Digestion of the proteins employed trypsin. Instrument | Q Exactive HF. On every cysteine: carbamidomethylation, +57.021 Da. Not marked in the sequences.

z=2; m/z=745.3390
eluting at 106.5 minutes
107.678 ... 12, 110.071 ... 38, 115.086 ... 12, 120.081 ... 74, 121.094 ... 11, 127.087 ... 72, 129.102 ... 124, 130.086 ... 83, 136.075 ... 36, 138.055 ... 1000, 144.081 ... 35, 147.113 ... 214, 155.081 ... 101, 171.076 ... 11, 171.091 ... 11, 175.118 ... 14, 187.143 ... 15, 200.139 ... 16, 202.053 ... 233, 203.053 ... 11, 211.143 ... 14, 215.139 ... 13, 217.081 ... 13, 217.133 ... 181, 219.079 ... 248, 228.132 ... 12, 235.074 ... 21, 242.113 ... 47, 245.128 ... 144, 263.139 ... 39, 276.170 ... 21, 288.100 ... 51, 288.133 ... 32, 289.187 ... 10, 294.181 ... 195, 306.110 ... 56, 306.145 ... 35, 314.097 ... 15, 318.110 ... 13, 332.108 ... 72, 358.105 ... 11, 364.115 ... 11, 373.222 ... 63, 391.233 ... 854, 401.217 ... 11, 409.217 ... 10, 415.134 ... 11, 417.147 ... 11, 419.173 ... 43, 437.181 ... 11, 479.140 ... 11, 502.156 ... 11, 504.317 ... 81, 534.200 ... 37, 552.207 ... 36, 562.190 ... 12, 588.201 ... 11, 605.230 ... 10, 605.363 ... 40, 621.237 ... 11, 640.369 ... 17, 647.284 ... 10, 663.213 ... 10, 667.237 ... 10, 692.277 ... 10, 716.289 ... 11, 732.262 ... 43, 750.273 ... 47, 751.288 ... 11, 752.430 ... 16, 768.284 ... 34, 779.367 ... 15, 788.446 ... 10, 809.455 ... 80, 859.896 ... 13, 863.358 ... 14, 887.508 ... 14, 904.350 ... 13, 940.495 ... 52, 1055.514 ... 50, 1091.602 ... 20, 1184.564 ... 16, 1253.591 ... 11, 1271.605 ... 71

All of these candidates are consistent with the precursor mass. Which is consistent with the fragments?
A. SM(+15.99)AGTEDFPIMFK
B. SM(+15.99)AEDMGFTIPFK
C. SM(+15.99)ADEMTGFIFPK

Answer: B, SM(+15.99)AEDMGFTIPFK. Matched b and y ions per candidate: 5 for A, 12 for B and 8 for C.

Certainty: 99%
Annotation: 391.23: y3 | 147.11: y1 | 294.18: y2 | 129.10: y1-H2O | 130.09: y1-NH3 | 504.32: y4 | 809.46: y7 | 120.08: Imm-F | 373.22: y3-H2O | 306.11: b3 | 940.50: y8 | 288.10: b3-H2O | 1055.51: y9 | 242.11: b3-CH4SO | 605.36: y5 | 306.15: internal GFT | 288.13: internal GFT-H2O | 235.07: b2 | 276.17: y2-H2O | 1184.56: y10 | 752.43: y6 | 171.08: b2-CH4SO | 417.15: b4-H2O | 663.21: b6-H2O